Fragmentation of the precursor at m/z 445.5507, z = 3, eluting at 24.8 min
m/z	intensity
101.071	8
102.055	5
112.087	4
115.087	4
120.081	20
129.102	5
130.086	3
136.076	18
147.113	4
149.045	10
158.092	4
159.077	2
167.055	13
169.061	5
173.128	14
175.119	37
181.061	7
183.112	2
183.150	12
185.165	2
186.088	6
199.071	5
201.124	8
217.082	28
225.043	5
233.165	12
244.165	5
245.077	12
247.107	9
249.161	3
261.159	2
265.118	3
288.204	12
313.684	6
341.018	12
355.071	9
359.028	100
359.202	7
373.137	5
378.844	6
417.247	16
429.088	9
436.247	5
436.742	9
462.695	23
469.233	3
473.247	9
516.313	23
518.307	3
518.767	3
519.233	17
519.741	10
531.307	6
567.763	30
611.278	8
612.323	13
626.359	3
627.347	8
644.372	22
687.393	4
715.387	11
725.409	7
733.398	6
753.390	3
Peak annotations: y1 (175.119); y9²⁺ (567.763); y7²⁺ (462.695); y8²⁺ (519.233); a2 (173.128); b2 (201.124); y10²⁺ (611.278); y9³⁺ (378.844); immonium E (102.055); immonium R-NH3 (112.087); y1-NH3 (158.092); b2-H2O (183.112)
Match: LSPLGEEM(+31.99)RDR (strong)
Error: +0.5 ppm; Intensity explained: 23%; Backbone bonds with an ion: 5 of 10; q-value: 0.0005; Neutral mass: 1333.630 Da; Residues whose order the peaks leave open: G5-D10

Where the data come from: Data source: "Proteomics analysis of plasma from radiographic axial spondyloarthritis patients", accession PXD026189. The sample derives from Homo sapiens. Plasma depleted of six abundant proteins (Hu6 affinity cartridge), short SDS-PAGE migration, single band excised, trypsin digestion, label-free LC-MS/MS on Q Exactive HF. Sample conditions: material: depleted plasma; time: baseline; treatment: none (pre-treatment); clinical group: axial spondyloarthritis, responder. Digestion protease: trypsin. Spectrometer: Q Exactive HF.